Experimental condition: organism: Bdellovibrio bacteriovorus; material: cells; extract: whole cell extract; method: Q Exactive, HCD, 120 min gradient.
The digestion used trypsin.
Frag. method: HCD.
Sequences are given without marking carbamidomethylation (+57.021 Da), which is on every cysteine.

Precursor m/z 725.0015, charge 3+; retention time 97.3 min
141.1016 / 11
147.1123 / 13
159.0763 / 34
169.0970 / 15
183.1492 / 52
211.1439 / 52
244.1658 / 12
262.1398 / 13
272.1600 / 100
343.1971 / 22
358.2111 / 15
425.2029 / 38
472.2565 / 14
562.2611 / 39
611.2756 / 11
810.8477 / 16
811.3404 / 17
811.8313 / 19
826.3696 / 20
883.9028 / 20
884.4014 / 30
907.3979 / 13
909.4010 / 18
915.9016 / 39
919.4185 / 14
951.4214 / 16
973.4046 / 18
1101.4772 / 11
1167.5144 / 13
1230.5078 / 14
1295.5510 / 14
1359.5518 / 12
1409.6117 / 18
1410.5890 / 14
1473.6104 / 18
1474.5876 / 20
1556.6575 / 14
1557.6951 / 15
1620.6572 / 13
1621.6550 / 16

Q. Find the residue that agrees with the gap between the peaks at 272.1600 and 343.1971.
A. With a residue mass of 71.0371, alanine (A) matches the gap of 71.0371.

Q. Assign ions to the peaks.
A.
147.1123,y1
262.1398,y2
425.2029,y3
562.2611,y4
826.3696,y6
973.4046,y7
1230.5078,y9
1359.5518,y10
1620.6572,y12
915.9016,y14^2
951.4214,y15^2
159.0763,b2
272.1600,b3
343.1971,b4
1295.5510,y10-CH4SO
1556.6575,y12-CH4SO
883.9028,y14-CH4SO^2
907.3979,y14-NH3^2
919.4185,y15-CH4SO^2
244.1658,a3
141.1016,internal AP-CO
169.0970,internal AP
183.1492,internal PL-CO
211.1439,internal PL
358.2111,internal PLF
472.2565,internal PLFN
884.4014,y14-CH4SO^2 iso1
1621.6550,y12 iso1

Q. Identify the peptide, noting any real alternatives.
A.
* TGIAPLFNEEQM(ox)TYHYDK [almost certain, 99%]

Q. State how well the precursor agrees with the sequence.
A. The deviation from the calculated m/z of 725.0017 is -0.3 ppm.

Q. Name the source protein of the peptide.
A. Superoxide dismutase (B9G79_01500, A0A1Z3N4C7, Bdellovibrio bacteriovorus), residues 12 to 29.

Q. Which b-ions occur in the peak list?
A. b2, b3 and b4.